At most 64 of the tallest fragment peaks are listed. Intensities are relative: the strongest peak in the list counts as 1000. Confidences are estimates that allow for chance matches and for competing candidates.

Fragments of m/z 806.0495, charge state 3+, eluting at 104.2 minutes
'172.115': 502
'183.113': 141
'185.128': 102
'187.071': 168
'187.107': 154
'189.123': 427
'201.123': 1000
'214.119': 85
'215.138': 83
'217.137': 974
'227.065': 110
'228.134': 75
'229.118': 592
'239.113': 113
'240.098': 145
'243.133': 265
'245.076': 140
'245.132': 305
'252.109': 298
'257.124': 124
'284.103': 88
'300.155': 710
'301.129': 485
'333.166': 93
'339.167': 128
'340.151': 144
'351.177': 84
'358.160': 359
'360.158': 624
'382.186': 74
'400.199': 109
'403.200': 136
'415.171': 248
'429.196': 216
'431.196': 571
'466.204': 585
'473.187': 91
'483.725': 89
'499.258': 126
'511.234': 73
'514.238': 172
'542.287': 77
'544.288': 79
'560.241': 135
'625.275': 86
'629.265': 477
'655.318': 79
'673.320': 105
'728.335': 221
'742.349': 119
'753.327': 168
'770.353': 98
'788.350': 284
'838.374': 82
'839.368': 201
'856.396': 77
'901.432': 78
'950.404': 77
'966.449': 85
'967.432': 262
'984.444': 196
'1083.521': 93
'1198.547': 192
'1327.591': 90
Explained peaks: 189.123 = y2 +LG | 245.132 = b2 +MI | 360.158 = b3 +D | 431.196 = b4 +A | 673.320 = b6 +LE | 788.350 = b7 +D | 901.432 = b8 +L | 655.318 = b6-H2O | 217.137 = a2 | 403.200 = a4 | 300.155 = internal IDA | 340.151 = internal LED-H2O | 351.177 = internal HNV | 358.160 = internal LED | 400.199 = internal VYH | 415.171 = internal YHN | 429.196 = internal DALE | 466.204 = internal HNVD | 473.187 = internal DLED | 514.238 = internal VYHN
First choice: MIDALEDLEDVQQVYHNVDLG
Match confidence: probable, 90%
Calculated mass: 2415.1264 Da | Precursor error: +0.1 ppm | Cleavages seen: 7 of 20 | Source protein: Probable transcriptional regulatory protein BG04_2472 (BG04_2472, A0A0B6AYK4) | Protein positions: 218-238 | Residues whose order the peaks leave open: M1-I2, L5-E6, E9-D19, L20-G21

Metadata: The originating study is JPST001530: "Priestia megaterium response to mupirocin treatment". The sample originates from Priestia megaterium NBRC 15308 = ATCC 14581. The sample: strain: NBRC 15308 (ATCC 14581). Enzyme used for proteolysis: trypsin. The instrument in this experiment was Q Exactive.